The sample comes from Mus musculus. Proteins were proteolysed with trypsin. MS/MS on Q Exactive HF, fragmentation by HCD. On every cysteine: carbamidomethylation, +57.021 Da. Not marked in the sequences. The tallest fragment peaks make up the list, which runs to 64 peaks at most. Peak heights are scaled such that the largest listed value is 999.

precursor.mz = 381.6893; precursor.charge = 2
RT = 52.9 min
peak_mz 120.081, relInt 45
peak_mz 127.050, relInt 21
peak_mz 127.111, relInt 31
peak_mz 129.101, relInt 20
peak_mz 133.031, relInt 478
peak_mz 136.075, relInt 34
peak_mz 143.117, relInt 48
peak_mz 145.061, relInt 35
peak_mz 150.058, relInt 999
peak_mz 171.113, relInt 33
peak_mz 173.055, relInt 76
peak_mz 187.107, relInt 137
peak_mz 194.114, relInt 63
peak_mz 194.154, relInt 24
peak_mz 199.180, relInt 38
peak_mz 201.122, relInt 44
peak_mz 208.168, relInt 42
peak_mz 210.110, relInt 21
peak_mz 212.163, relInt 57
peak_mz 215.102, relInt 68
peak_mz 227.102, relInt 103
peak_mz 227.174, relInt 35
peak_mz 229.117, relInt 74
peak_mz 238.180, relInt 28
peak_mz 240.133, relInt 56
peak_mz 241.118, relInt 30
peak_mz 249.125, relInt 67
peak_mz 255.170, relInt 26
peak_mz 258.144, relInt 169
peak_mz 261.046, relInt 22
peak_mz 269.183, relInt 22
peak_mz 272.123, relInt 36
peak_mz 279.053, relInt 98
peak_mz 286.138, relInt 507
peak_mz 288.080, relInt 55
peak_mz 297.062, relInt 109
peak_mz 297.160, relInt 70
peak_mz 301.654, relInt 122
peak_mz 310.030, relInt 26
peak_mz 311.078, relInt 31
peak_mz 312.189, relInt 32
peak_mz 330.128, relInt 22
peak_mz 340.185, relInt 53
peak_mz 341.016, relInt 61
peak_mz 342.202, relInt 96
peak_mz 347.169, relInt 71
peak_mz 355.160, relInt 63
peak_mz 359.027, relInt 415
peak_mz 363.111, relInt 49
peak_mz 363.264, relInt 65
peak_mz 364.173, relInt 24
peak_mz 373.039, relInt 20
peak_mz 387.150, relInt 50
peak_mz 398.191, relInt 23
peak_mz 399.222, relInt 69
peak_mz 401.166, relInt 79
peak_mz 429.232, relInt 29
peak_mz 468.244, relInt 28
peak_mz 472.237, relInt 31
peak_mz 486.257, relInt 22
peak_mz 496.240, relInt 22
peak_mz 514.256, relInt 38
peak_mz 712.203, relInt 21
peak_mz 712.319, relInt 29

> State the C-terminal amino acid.
Methionine (M).

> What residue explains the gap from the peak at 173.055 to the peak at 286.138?
The match is leucine or isoleucine (L/I): gap 113.083, residue mass 113.084.

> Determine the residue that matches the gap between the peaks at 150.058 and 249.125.
Spacing 99.067 -> valine (V), residue mass 99.068.

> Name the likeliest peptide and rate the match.
DGLLDVM - 0.95

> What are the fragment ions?
145.06 [a2] | 150.06 [y1] | 173.06 [b2] | 249.13 [y2] | 258.14 [a3] | 286.14 [b3] | 342.20 [internal-LLD] | 399.22 [b4] | 496.24 [b5-H2O]

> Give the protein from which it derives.
Mucin-2 (Fcgbp, E9Q9C6), residues 2531 to 2537 (not unique: other genes encoding it, 1).

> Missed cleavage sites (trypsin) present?
The peptide contains none.

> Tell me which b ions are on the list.
b2, b3 and b4.

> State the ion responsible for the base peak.
m/z 150.058 is labelled y1, which refers to the last residue (M), charge 1+.